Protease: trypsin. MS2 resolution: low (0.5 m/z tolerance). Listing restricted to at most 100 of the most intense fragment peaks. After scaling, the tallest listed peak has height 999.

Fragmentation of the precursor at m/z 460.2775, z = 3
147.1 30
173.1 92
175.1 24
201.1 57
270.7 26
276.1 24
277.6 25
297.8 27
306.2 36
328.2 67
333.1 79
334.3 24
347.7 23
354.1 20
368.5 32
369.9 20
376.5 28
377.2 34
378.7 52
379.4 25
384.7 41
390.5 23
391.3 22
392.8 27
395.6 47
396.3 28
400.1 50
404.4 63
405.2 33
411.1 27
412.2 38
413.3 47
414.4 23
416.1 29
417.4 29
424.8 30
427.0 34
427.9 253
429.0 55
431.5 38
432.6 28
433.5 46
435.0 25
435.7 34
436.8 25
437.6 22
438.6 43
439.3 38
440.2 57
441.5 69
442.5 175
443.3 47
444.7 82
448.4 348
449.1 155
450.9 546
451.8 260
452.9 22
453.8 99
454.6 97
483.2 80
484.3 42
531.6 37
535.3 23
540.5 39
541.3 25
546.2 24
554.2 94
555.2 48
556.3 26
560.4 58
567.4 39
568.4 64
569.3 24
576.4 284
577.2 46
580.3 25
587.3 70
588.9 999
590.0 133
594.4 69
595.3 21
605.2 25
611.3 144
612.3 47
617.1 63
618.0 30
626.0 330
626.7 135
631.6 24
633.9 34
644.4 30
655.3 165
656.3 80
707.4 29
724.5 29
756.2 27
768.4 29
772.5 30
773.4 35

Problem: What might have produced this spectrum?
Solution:
1. KVALQALTAAQHK: almost certain

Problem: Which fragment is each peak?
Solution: 147.1 [y1], 448.4 [b9^2], 454.6 [parent-H2O^3], 483.2 [y4], 554.2 [y5], 576.4 [y11^2], 611.3 [b6], 612.3 [b6 iso1], 626.0 [y12^2], 655.3 [y6], 656.3 [y6 iso1], 724.5 [b7], 768.4 [y7]

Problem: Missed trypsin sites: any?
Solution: Missed cleavage count: 1; located after K1.

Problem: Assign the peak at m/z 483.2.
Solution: The signal at m/z 483.2 is annotated y4: the last 4 residues (AQHK), charge 1+.

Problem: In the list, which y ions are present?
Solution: y1, y4, y5, y6, y7, y11 and y12.

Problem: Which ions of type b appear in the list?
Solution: b6, b7 and b9.